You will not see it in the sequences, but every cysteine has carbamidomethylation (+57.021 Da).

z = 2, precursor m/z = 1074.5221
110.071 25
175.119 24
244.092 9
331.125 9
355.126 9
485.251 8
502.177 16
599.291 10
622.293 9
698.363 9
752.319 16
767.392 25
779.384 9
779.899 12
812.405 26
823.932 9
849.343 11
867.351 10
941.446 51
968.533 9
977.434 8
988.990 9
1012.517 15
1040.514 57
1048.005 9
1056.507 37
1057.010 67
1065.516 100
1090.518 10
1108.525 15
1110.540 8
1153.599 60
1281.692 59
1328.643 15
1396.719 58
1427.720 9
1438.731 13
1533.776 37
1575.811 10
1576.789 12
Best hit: (ac)-ESNELHDKLVENVNYFR
Assignment confidence: probable
Mods: acetylation on the N-terminus | Precursor mass error: +0.6 ppm | Intensity explained: 75% | Bond coverage: 13 of 16 | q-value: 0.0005 | Protein: 2-amino-3-ketobutyrate coenzyme A ligase (kbl, A0A2G9II59) | Taxon: Prevotella intermedia | Stretches of unproven order: S2-E4, Y15-F16
Peak annotations: y1 = 175.119 | y3 = 485.251 | y4 = 599.291 | y5 = 698.363 | y6 = 812.405 | y7 = 941.446 | y8 = 1040.514 | y9 = 1153.599 | y10 = 1281.692 | y11 = 1396.719 | y12 = 1533.776 | y12^2 = 767.392 | y13^2 = 823.932 | y16^2 = 988.990 | b4 = 502.177 | b6 = 752.319 | b7 = 867.351 | b9 = 1108.525 | b3-H2O = 355.126 | b7-H2O = 849.343 | b8-H2O = 977.434 | b9-H2O = 1090.518 | prec-H2O^2 = 1065.516 | NE internal = 244.092 | SNE internal = 331.125 | immonium H = 110.071

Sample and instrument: Source species: Prevotella intermedia ATCC 25611 = DSM 20706. Recorded for this sample: strain: ATCC 25611. Protein cleavage by trypsin. Mass spectrometer: Orbitrap Fusion Lumos.